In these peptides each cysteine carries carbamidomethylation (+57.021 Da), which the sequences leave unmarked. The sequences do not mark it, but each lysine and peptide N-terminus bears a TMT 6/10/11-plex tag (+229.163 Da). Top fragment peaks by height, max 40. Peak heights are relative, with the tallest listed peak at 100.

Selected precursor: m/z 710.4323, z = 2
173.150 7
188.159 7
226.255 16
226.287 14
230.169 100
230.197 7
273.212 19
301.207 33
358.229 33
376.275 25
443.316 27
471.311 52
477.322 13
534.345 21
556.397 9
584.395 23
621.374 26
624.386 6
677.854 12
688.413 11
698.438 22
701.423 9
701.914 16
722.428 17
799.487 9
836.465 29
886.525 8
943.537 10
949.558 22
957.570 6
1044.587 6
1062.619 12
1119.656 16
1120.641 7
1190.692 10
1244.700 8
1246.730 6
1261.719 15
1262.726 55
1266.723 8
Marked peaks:
whole tag	230.169
a1	273.212
b1	301.207
b2	358.229
y1	376.275
a3	443.316
b3	471.311
y2	477.322
y3	534.345
a4	556.397
b4	584.395
y4	621.374
b5	698.438
precursor-H2O++	701.423
precursor-NH3++	701.914
y5	722.428
b6	799.487
y6	836.465
b7	886.525
b8	943.537
y7	949.558
b9	1044.587
y9	1119.656
Suggested sequence: AGLLNTSGTK (prob. 99%)
Modified residues: only the fixed ones
Precursor error: +0.1 ppm
Share of listed intensity explained: 72%
Backbone bonds with an ion: 9 of 9
Organism: Homo sapiens

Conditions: Species sampled: Homo sapiens. Conditions of this sample: strain: SaOS-2; material: osteosarcoma cells; tmt mix: MST4 overexpression and empty vector control, three replicates each. The digestion used trypsin. Run on Orbitrap Fusion, fragmented with HCD.